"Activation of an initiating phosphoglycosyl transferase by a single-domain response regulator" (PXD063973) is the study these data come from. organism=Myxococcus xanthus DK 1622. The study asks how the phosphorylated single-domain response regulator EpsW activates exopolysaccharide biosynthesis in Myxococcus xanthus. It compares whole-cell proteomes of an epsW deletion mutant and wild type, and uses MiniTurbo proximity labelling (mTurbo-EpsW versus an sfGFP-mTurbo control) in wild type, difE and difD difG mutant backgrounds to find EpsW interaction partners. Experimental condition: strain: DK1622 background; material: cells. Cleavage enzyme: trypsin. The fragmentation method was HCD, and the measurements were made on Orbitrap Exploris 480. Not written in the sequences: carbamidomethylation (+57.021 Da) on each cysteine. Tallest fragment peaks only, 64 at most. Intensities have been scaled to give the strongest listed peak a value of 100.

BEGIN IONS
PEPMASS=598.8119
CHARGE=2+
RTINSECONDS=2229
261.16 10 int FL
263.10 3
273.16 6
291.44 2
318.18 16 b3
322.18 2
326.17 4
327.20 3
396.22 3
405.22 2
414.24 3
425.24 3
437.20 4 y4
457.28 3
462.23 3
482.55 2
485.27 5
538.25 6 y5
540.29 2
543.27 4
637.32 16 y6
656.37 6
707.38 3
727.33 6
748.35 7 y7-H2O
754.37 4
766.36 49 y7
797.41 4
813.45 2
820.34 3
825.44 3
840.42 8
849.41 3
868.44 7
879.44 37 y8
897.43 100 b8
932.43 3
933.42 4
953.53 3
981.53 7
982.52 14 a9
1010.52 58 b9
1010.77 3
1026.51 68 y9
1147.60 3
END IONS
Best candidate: AVFLEVTDLPA, carrying a sodium ion in place of a proton (+21.982 Da) at an undetermined site
P(correct): 90%
Protein: ABC1 domain protein (MXAN_0725, Q1DED0)
Protein positions: 424-434
Taxon: Myxococcus xanthus